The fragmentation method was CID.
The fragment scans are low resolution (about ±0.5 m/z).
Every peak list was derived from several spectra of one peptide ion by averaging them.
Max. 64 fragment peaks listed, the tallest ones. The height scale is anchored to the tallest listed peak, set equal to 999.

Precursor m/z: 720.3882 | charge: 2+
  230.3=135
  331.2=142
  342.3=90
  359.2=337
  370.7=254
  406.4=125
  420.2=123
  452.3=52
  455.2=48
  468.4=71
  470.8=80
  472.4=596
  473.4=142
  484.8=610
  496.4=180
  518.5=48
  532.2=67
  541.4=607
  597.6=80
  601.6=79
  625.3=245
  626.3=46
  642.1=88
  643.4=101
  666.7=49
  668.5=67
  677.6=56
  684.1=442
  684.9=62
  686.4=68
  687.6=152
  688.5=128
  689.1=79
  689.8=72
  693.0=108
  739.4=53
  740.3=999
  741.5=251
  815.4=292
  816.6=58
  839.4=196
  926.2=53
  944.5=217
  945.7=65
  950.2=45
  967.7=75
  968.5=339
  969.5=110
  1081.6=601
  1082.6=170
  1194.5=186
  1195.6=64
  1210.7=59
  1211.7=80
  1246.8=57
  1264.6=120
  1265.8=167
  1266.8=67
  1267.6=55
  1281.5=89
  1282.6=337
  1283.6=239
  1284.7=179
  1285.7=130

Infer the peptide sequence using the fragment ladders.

Neutral mass 1438.762 Da (precursor m/z 720.3882, 2+).

The y series is read from the C-terminus and starts from water plus a proton (19.018):
y? 472.4: +453.4 = residues not identified by this step
y? 815.4: +343.0 = residues not identified by this step
y? 944.5: +129.1 = E
y? 1081.6: +137.1 = H
From the end of the y ladder to the whole peptide (MH+): 358.2 = E with the terminal +229.16

b-ion ladder, read starting at the N-terminus, from a single proton (1.007):
b2 496.4: +495.4 = a gap, perhaps C + Y, or E + H, after taking off the terminal +229.16
b3 625.3: +128.9 = E
b4 740.3: +115.0 = D
b5 839.4: +99.1 = V
b6 968.5: +129.1 = E
b? 1265.8: +297.3 = residues not identified by this step
From the last b ion to the whole peptide (MH+ - H2O): 156.0 = R

Result: (tmt)-EHEDVE<gap 297.3>R, incomplete where a mass is shown.

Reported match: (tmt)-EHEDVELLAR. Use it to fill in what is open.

LLA accounts for the 297.3 gap (calc. 297.205).
Whole peptide: calculated 1438.762 Da, measured 1438.762.

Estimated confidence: near certain
Peaks accounted for:
331.2,a1
342.3,y3-NH3
359.2,y3 or b1
420.2,b5 2+
455.2,y4-NH3
468.4,a2
472.4,y4
473.4,y4 isotope
484.8,b6 2+
496.4,b2
541.4,y9 2+ or b7 2+
625.3,b3
626.3,b3 isotope
740.3,b4
741.5,b4 isotope
815.4,y7
816.6,y7 isotope
839.4,b5
944.5,y8
945.7,y8 isotope
968.5,b6
969.5,b6 isotope
1081.6,y9
1082.6,y9 isotope
1265.8,b9
1266.8,b9 isotope